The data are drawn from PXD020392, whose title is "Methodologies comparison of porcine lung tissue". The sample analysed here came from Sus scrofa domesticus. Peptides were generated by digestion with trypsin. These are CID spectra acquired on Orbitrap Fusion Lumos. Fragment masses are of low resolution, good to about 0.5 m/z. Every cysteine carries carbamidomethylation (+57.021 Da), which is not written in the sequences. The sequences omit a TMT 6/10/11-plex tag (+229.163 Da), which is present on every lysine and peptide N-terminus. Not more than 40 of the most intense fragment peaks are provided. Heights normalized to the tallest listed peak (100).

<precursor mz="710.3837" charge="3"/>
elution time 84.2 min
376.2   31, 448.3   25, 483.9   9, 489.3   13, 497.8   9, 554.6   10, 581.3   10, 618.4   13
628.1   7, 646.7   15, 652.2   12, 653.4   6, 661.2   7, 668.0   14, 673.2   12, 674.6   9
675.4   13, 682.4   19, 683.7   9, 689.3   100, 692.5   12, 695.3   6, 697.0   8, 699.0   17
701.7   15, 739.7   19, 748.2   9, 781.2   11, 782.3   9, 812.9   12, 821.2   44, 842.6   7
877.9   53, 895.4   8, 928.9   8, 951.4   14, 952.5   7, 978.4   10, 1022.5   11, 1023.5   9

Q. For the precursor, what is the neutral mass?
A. (m/z − 1.00728) × 3 = 2128.129 Da.

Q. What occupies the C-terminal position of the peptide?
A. It is arginine (R).

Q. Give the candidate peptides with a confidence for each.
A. EELM(ox)M(ox)VLAGLEQLHVR - 0.99

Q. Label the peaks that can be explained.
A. 652.2 y5, 781.2 y6 +E, 951.4 y8 +GL, 1022.5 y9 +A, 821.2 y14^2+, 748.2 b4, 895.4 b5 +M(ox), 739.7 b11^2+, 928.9 b14^2+ +QLH, 978.4 b15^2+ +V, 618.4 b9^2+ or y11^2+, 952.5 y8 isotope, 1023.5 y9 isotope

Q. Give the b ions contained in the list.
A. b4, b5, b11, b14 and b15.

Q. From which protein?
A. Laminin subunit alpha-5 (A0A480YRQ6), residues 1786 to 1801 (not unique: other genes encoding it, 17).

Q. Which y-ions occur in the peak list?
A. y5, y6, y8, y9 and y14.

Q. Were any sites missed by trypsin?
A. None present.